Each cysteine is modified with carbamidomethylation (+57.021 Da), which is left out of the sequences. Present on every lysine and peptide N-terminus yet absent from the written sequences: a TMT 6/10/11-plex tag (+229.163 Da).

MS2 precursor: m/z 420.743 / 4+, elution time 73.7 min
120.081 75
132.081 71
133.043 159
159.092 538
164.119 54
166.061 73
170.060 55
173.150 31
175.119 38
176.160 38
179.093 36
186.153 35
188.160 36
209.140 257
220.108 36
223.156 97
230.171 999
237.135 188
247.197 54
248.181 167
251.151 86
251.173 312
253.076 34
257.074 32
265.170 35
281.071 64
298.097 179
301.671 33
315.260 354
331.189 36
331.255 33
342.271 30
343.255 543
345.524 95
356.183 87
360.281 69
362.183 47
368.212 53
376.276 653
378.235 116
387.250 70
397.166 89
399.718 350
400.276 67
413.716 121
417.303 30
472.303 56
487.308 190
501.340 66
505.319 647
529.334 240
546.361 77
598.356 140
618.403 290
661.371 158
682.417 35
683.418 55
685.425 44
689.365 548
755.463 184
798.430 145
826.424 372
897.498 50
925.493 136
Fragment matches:
133.04: imm(C(cam))
159.09: imm(W)
209.14: int(HV-CO)
223.16: int(HL-CO)
230.17: intact tag
237.14: int(HV)
251.15: int(HL)
298.10: int(CH)
315.26: a1
343.26: b1
376.28: y1
378.24: y4^2
397.17: int(CHV)
413.72: b4^2
487.31: y2-H2O
501.34: a2
505.32: y2
529.33: b2
618.40: y3
661.37: a3
689.37: b3
755.46: y4
798.43: a4
826.42: b4
897.50: a5
925.49: b5
Putative peptide: LWCHVHLEK
Match confidence: 99%
Modifications: only the fixed ones
Chemical formula: C72[13C]8H124N18[15N]2O17S
Theoretical neutral mass: 1678.9383 Da
Bonds covered: 8 of 8
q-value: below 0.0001
From protein: Tyrosine-protein kinase BAZ1B (Baz1b, Q9Z277)
Order not fixed by the main ion series: none

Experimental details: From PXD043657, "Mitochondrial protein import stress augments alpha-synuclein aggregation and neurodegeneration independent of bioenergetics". Organism of origin: Mus musculus. Sample conditions: material: spinal cord, Triton X-100 insoluble fraction; extract: 0.5% Triton X-100 insoluble fraction. The digest was prepared with trypsin. MS/MS acquired on Orbitrap Fusion Lumos.